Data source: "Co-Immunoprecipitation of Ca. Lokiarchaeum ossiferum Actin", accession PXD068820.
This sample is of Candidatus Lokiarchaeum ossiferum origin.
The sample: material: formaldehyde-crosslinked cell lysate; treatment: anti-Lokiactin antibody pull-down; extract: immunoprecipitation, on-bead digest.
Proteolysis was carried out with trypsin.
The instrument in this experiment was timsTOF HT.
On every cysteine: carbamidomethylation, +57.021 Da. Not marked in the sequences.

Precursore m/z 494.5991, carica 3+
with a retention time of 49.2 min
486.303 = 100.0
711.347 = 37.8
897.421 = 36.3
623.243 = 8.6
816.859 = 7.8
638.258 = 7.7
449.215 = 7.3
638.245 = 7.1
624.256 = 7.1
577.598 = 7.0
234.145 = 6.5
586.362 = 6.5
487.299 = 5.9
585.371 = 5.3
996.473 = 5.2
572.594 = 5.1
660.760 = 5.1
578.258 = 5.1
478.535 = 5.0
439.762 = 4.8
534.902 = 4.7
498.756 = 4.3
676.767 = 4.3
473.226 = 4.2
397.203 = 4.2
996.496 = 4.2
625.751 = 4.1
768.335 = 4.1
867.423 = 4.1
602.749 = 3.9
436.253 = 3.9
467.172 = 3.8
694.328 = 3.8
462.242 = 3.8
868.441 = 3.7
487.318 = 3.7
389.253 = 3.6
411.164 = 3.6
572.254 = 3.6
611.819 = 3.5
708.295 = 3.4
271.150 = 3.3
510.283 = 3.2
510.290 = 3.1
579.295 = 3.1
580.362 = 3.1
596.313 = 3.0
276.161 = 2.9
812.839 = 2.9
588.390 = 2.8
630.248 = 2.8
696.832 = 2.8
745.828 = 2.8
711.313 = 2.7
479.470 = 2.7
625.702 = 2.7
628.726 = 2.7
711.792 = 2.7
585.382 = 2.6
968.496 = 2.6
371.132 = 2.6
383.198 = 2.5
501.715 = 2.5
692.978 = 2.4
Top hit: RNPLDDWVPLTR - very strong, 99%
Elemental formula: C66H104N20O19 | Calculated mass: 1480.7787 Da | Intensity explained: 51% | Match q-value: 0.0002 | Stretches of unproven order: R1-N2, P3-D5, T11-R12
Identified fragments: y2 276.16 | y3 389.25 | y4 486.30 | y5 585.37 | b2 271.15 | b5 596.31 | b6 711.35 | b7 897.42 | b7^2 449.22 | b8 996.50 | b8^2 498.76 | b5-17 579.30 | b6-17 694.33 | a8 968.50